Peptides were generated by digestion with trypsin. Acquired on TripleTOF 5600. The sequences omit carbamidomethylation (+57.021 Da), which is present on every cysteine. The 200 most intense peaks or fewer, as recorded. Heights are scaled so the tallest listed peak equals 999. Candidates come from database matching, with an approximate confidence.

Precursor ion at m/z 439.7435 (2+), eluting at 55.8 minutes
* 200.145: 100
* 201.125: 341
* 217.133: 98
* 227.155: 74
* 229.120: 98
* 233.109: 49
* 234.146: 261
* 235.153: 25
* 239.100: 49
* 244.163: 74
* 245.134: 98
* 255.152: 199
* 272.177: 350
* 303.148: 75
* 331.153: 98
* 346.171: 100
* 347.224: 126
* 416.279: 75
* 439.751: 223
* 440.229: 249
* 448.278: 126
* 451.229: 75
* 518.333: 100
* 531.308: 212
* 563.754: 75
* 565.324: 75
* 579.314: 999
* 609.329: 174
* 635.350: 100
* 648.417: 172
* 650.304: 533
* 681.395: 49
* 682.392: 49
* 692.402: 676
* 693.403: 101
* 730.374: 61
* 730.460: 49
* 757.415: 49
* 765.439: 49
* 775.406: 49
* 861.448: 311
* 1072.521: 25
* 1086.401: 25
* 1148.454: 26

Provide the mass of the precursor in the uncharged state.
Computed: 877.472 Da. Method: (m/z − 1.00728) × 2.

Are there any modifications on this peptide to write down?
The answer is no.

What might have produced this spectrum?
WLMTLSK 0.99

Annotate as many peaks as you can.
m/z 234.15: y2+ +SK
m/z 347.22: y3+ +L
m/z 448.28: y4+ +T
m/z 579.31: y5+ +M
m/z 692.40: y6+ +L
m/z 272.18: a2+
m/z 693.40: y6+ 13C

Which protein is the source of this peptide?
Eukaryotic translation initiation factor 4E family member 1c (A0A8C7UK98), residues 116 to 122 (other genes whose proteins hold it: 2).

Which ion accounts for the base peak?
For m/z 579.314, the assignment is y5+: the last 5 residues (MTLSK), charge 1+.

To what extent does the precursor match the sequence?
The calculated value is m/z 439.7439, and the resulting error is -0.8 ppm.

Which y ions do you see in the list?
y2, y3, y4, y5 and y6.